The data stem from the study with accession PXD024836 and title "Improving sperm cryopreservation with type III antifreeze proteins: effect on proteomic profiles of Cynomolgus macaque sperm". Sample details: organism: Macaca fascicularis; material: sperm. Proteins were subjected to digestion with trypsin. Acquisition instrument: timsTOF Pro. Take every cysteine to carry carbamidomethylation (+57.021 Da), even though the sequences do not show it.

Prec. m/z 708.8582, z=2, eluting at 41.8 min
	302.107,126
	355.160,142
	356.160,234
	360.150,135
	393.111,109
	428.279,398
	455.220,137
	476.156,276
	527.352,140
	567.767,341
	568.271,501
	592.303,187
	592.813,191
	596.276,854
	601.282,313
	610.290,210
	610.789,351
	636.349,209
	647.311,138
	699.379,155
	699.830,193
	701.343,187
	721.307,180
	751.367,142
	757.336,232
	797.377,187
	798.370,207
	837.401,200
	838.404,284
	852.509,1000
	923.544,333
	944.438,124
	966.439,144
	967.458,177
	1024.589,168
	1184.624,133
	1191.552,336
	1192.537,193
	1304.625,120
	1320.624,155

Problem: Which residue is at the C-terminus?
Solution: K, that is, lysine.

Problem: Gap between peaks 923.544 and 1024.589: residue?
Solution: Gap: 101.045 | Match: threonine (T) | Residue mass: 101.048

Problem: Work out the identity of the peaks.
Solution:
y(4) 428.28
y(5) +V 527.35
y(8) +PLD 852.51
y(9) +A 923.54
y(10) +T 1024.59
y(11) +C 1184.62
y(11) 2+ 592.81
b(4)-H2O 476.16

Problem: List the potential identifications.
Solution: TMCTAPLDVPLAK - confident
Probably co-isolated: ILGPAESDEFLAR [z=2] - y(7) 837.40, y(8) 966.44, y(11) 1191.55, y(12) 1304.63